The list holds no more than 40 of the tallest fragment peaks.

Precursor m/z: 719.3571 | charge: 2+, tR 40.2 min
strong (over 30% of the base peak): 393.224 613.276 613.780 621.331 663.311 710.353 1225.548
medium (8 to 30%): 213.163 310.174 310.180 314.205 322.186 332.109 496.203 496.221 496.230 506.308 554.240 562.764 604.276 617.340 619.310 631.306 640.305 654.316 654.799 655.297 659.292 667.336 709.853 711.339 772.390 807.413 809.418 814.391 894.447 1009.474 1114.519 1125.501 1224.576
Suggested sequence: IVTDDSWDIAFR (prob. 90%)
Monoisotopic mass: 1436.6936 Da
Precursor error: +4.2 ppm
Matched intensity: 54%
Stretches of unproven order: I1-V2, F11-R12
Peaks accounted for: 213.163: b2 | 314.205: b3 | 322.186: y2 | 332.109: internal-TDD | 393.224: y3 | 496.230: y8-H2O^2 | 506.308: y4 | 554.240: y9-NH3^2 | 604.276: y10-H2O^2 | 613.276: y10^2 | 613.780: y10^2 M+1 | 621.331: y5 | 710.353: precursor-H2O^2 | 807.413: y6 | 894.447: y7 | 1009.474: y8 | 1225.548: y10

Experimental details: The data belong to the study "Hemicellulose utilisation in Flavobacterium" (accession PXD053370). Species sampled: Flavobacterium sp. F52. Recorded for this sample: strain: DSM2064 (UW101); material: whole cells; medium: minimal A medium with xyloglucan. The proteins had been digested by trypsin. The experiment used Orbitrap Fusion as its mass spectrometer.